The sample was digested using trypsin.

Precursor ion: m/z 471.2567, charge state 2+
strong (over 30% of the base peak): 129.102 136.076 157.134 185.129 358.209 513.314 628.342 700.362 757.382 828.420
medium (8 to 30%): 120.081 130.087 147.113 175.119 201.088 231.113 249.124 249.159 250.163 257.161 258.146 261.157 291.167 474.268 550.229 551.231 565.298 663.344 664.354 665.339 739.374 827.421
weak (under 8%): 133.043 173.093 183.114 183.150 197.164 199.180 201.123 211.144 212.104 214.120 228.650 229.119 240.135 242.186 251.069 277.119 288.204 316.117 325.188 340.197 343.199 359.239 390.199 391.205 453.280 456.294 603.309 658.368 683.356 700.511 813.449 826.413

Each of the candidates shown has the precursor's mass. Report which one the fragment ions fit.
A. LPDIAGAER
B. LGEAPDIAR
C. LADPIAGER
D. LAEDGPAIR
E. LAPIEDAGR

Choose D, LAEDGPAIR.

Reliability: 0.99
Annotated peaks:
m/z 157.13: a2
m/z 175.12: y1
m/z 185.13: b2
m/z 228.65: y4(2+)
m/z 257.16: y5(2+)
m/z 288.20: y2
m/z 316.12: internal AED
m/z 359.24: y3
m/z 456.29: y4
m/z 513.31: y5
m/z 628.34: y6
m/z 739.37: y7-18
m/z 757.38: y7
m/z 828.42: y8
Probable second peptide in the scan: KLPEELGR, 2+, precursor 471.27. Ions: b2 242.19, y4 474.27, y5 603.31, y6 700.36, y7 813.45